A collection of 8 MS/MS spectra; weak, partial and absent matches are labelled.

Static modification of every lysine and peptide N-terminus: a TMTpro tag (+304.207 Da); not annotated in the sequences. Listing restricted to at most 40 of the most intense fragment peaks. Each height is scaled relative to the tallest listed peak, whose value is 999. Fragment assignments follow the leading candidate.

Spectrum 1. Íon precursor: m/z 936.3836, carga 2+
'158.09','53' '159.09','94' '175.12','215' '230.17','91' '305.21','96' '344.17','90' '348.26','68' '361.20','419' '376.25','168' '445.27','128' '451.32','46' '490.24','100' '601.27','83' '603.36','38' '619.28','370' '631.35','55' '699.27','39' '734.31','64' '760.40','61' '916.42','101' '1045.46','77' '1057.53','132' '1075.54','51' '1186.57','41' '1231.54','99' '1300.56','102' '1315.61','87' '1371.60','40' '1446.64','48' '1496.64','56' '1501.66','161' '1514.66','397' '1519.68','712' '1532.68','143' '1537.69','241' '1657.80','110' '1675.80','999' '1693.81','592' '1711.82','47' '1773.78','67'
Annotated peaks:
y1 +R 175.12
y2 +W 361.20
y3 +E 490.24
y4 +E 619.28
y5 +D 734.31
b1 +A 376.25
y1-NH3 158.09
y2-NH3 344.17
y4-H2O 601.27
y7-H3PO4 916.42
y8-H3PO4 1045.46
y9-H3PO4 1231.54
b2-H3PO4 445.27
b3-H3PO4 631.35
b4-H3PO4 760.40
a1 348.26
W immonium 159.09
intact tag 305.21
Best match: AS[Phospho]WES[Phospho]LDEEWR (prob. 99%)
Error: +1.4 ppm
Bonds covered: 6 of 10
Protein: Cdc42 effector protein 1 (CDC42EP1, Q00587)

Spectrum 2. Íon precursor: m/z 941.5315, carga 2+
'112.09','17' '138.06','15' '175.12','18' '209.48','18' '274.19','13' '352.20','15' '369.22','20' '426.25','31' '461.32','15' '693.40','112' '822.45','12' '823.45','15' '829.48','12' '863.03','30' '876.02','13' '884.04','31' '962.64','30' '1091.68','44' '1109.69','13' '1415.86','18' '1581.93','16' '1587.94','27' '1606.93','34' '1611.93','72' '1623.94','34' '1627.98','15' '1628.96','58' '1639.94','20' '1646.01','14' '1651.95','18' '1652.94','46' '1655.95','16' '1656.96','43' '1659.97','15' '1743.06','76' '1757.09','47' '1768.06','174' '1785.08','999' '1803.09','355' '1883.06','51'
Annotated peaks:
y1 +R 175.12
y3 +PP 369.22
y4 +G 426.25
y7 +PAV 693.40
y8 +E 822.45
b1 +R 461.32
y3-NH3 352.20
b3-H3PO4 962.64
b4-H3PO4 1091.68
b8-H3PO4 1415.86
R-NH3 immonium 112.09
Best match: RKS[Phospho]EPAVGPPR (prob. 90%)
Error: +0.1 ppm
Bonds covered: 6 of 10
Protein: Sorbin and SH3 domain-containing protein 2 (SORBS2, O94875)

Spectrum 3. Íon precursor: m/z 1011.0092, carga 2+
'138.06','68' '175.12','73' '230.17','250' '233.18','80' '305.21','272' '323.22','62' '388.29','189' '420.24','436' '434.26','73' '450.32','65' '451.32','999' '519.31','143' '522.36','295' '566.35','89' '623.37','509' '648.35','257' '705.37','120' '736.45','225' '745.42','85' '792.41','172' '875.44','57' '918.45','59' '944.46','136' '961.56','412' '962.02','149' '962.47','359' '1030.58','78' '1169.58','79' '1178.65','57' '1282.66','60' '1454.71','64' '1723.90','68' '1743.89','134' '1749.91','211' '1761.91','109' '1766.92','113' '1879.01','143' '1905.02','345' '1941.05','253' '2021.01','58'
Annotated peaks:
y1 +K 451.32
y2 +D 566.35
y3 +G 623.37
y4 +I 736.45
y6 +PQ 961.56
b1 +D 420.24
b2 +V 519.31
b3 +E 648.35
b4 +G 705.37
b5 +S 792.41
y7-H3PO4 1030.58
b6-H2O 875.44
b7-H3PO4 962.47
precursor-H3PO4++ 962.02
precursor 2021.01
intact tag 305.21
Best match: DVEGSTS[Phospho]PQIGDK (prob. 95%)
Error: +1.4 ppm
Bonds covered: 10 of 12
Protein: Cold shock domain-containing protein E1 (CSDE1, O75534)

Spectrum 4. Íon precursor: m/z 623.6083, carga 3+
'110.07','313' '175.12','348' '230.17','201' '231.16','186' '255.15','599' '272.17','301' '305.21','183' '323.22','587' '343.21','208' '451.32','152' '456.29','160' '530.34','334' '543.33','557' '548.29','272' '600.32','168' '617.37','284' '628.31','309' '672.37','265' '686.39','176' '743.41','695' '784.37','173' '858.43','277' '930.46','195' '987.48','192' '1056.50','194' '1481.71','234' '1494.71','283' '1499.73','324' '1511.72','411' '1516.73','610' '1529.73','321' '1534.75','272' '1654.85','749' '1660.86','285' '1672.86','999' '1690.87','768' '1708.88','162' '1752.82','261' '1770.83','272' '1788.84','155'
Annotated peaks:
y1 +R 175.12
y2 +P 272.17
y3 +A 343.21
y4 +L 456.29
y5 +S 543.33
y6 +E 672.37
y7 +A 743.41
y8 +D 858.43
y9 +E 987.48
b1++ +R 231.16
b2 +S[Phospho] 628.31
y2-NH3 255.15
y10-H3PO4 1056.50
b2-H3PO4 530.34
b3-H3PO4 617.37
b4-H3PO4 784.37
a2 600.32
intact tag 305.21
Best match: RS[Phospho]SS[Phospho]EDAESLAPR (prob. 85%) or RSS[Phospho]S[Phospho]EDAESLAPR (prob. 15%)
Same sequence; the site is what is uncertain.
Error: -0.4 ppm
Bonds covered: 11 of 12
Protein: La-related protein 7 (LARP7, Q4G0J3)

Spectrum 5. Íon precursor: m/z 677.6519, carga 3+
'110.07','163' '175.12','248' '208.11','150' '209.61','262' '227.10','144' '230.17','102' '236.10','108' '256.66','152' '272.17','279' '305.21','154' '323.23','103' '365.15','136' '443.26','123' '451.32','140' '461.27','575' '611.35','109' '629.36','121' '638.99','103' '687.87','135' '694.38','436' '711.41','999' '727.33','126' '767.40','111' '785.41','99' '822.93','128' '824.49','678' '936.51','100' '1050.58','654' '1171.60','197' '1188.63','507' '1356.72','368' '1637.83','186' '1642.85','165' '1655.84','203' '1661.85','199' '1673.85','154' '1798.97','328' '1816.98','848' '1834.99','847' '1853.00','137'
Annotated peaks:
y1 +R 175.12
y2 +P 272.17
y5 +PWR 711.41
y6 +L 824.49
y8 +PE 1050.58
b4 727.33
y5-NH3 694.38
y7-NH3 936.51
y12-H3PO4++ 687.87
b2-H3PO4 461.27
b4-H3PO4 629.36
int(PE) 227.10
intact tag 305.21
Best match: SS[Phospho]PASS[Phospho]PELPWRPR (prob. 75%) or S[Phospho]SPASS[Phospho]PELPWRPR (prob. 15%) or SS[Phospho]PAS[Phospho]SPELPWRPR (prob. 5%)
Same sequence; the site is what is uncertain.
Protein: Protein FAM53C (FAM53C, Q9NYF3)

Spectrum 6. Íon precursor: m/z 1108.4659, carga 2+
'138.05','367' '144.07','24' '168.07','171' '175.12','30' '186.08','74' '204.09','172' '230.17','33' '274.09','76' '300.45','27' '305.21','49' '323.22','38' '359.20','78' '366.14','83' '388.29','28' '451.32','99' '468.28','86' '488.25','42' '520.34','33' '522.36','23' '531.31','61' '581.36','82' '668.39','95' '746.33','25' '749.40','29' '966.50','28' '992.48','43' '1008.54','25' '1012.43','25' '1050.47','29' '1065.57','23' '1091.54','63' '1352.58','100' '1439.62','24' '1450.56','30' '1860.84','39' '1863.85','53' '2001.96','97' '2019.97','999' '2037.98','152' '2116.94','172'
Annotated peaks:
y1 +R 175.12
y3 +PS 359.20
y4 +E 488.25
y6 +EE 746.33
b1 +Y 468.28
b2 +L 581.36
b3 +S 668.39
b6 +PGW 1008.54
b7 +G 1065.57
y13-H3PO4 1450.56
intact tag 305.21
Best match: YLSPGWGS[Phospho]AS[Phospho]EEEPSR (prob. 90%)
Error: -1.1 ppm
Bonds covered: 9 of 15
Protein: La-related protein 6 (LARP6, Q9BRS8)

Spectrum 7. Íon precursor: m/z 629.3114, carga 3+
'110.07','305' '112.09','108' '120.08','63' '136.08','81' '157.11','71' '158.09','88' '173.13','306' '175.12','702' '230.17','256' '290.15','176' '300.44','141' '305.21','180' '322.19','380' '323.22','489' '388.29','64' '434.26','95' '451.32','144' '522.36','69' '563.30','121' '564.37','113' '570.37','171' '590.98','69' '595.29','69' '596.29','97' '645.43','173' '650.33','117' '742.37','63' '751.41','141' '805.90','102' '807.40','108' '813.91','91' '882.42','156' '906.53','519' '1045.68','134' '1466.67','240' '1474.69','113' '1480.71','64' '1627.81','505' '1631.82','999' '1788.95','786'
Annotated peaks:
y1 +R 175.12
y2 +D 290.15
y5 +PSK 906.53
b1 +E 434.26
b2 +E 563.30
b3 +S 650.33
y1-H2O 157.11
y1-NH3 158.09
b5-H3PO4 882.42
R-NH3 immonium 112.09
Y immonium 136.08
intact tag 305.21
Best match: EESYS[Phospho]PSKDR (prob. 98%)
Error: +0.4 ppm
Bonds covered: 6 of 9
Protein: Remodeling and spacing factor 1 (RSF1, Q96T23)

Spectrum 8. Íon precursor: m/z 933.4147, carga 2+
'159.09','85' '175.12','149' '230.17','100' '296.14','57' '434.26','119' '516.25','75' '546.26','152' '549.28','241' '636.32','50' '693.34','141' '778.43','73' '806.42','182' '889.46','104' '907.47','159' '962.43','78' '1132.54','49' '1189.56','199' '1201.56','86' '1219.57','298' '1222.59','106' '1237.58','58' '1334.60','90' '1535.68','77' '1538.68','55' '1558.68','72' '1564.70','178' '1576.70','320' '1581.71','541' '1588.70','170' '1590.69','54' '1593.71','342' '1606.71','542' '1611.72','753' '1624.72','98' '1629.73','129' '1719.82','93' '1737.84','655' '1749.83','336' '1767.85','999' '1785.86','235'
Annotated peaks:
y1 +R 175.12
b1 +E 434.26
b2 +D 549.28
b3 +S 636.32
b4 +G 693.34
b5 +I 806.42
b6 +T 907.47
b8 +WE 1222.59
y5-H3PO4 546.26
y8-H3PO4 962.43
y10-H3PO4 1132.54
y11-H3PO4 1219.57
y12-H3PO4 1334.60
b6-H2O 889.46
a5 778.43
W immonium 159.09
Best match: EDSGITWETNSS[Phospho]R (prob. 50%) or EDSGITWETNS[Phospho]SR (prob. 35%) or EDSGITWET[Phospho]NSSR (prob. 15%)
Same sequence; the site is what is uncertain.
Protein: Cardiomyopathy-associated protein 5 (CMYA5, Q8N3K9)

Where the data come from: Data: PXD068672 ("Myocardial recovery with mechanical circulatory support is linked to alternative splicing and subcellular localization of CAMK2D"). The origin of the sample is Homo sapiens. SP3 digestion with Lys-C/trypsin, serial TiO2 then Fe-NTA phosphopeptide enrichment, TMTpro labelling, high-pH reversed-phase fractionation into 12 fractions, nanoLC C18 on Q Exactive HF-X, MS2 by HCD. The proteins were cleaved with trypsin. MS/MS acquired on Q Exactive HF-X. Fragments with a clear isotope pattern were recalculated as singly charged ions.